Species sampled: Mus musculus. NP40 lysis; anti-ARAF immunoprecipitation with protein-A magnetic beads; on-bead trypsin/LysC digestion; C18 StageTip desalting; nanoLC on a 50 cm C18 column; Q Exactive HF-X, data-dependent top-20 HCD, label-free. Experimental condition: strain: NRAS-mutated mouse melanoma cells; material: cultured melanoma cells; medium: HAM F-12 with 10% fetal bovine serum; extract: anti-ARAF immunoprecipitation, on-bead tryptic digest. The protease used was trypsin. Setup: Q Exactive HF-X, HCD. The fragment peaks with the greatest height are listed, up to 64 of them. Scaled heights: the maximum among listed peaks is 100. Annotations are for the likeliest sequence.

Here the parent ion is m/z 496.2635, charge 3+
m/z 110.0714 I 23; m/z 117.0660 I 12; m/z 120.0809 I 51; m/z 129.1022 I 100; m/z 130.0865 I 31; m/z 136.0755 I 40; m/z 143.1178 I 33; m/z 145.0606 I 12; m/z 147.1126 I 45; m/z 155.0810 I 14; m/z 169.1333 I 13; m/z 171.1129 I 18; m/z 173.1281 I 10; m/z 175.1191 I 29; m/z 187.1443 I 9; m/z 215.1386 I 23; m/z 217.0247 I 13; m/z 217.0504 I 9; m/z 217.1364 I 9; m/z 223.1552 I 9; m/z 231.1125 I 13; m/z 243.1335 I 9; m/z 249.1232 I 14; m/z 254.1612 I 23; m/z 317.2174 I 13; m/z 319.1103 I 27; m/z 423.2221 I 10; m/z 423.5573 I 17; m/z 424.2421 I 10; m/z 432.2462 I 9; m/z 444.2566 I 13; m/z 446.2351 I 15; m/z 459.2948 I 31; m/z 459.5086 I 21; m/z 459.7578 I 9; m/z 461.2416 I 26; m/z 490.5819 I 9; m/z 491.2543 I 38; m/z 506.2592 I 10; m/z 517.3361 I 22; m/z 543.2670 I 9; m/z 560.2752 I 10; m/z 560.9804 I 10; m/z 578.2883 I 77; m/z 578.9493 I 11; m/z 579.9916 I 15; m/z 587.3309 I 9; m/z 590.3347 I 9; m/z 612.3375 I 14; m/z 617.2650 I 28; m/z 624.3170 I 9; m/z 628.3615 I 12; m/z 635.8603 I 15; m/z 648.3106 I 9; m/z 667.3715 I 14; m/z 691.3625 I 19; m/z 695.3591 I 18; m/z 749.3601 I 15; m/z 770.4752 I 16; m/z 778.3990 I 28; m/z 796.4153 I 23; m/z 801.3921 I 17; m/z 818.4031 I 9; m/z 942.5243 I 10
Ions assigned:
175.1191: y1 +R
491.2543: y5
578.2883: y6 +S
691.3625: y7 +L
254.1612: b2 +RP
624.3170: b5 +WPS
695.3591: b6 +A
796.4153: b7 +T
560.2752: y6-H2O
423.2221: b3-NH3
778.3990: b7-H2O
648.3106: b13-NH3^2+
490.5819: precursor-NH3^3+
Call: RPWPSATLSGTSAR (confidence 0.99)
Chemical formula: C64H103N21O20
Calculated mass: 1485.7688 Da
Bonds covered: 7 of 13
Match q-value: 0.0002
Protein: Death-inducer obliterator 1 (Dido1, Q8C9B9)
Taxon: Mus musculus
Precursor neutral mass: 1485.769 Da
Residues whose order the peaks leave open: R1-P2, W3-S5, G10-A13